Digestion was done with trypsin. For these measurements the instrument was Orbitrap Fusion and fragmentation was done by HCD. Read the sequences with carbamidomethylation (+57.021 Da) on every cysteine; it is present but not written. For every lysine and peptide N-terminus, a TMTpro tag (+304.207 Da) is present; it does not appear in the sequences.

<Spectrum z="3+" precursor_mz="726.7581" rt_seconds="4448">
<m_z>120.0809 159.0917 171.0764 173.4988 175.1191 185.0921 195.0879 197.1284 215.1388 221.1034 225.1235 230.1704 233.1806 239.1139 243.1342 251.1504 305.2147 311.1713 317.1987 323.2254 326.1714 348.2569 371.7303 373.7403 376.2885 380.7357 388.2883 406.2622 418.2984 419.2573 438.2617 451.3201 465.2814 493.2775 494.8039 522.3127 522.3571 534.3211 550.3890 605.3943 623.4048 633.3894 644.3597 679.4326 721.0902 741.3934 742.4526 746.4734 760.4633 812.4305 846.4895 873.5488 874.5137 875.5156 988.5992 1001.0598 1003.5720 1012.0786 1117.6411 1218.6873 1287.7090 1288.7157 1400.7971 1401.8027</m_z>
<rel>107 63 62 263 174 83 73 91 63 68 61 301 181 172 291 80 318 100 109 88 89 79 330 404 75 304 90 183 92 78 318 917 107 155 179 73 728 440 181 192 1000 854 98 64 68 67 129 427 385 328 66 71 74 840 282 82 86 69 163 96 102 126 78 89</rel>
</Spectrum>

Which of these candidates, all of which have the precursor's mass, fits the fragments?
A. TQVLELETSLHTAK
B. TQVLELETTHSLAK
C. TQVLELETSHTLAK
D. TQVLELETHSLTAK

TQVLELETSLHTAK, candidate A. Tally of matched b and y ions: 14 for A, 10 for B, 11 for C and 11 for D.

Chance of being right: 0.99
Fragment matches:
y1	451.3201
y2	522.3571
y3	623.4048
y4	760.4633
y4++	380.7357
y5	873.5488
b1	406.2622
b2	534.3211
b3	633.3894
b4	746.4734
b5	875.5156
b6	988.5992
b7	1117.6411
b8	1218.6873
y4-H2O	742.4526
y4-H2O++	371.7303
y7-H2O++	522.3127
b9-H2O	1287.7090
b10-H2O	1400.7971
a3	605.3943
parent-NH3+++	721.0902
int. LE-CO	215.1388
int. HT-H2O	221.1034
int. LE-H2O	225.1235
int. HT	239.1139
int. LE	243.1342
int. LH	251.1504
intact tag	305.2147
b9-H2O iso1	1288.7157
b10-H2O iso1	1401.8027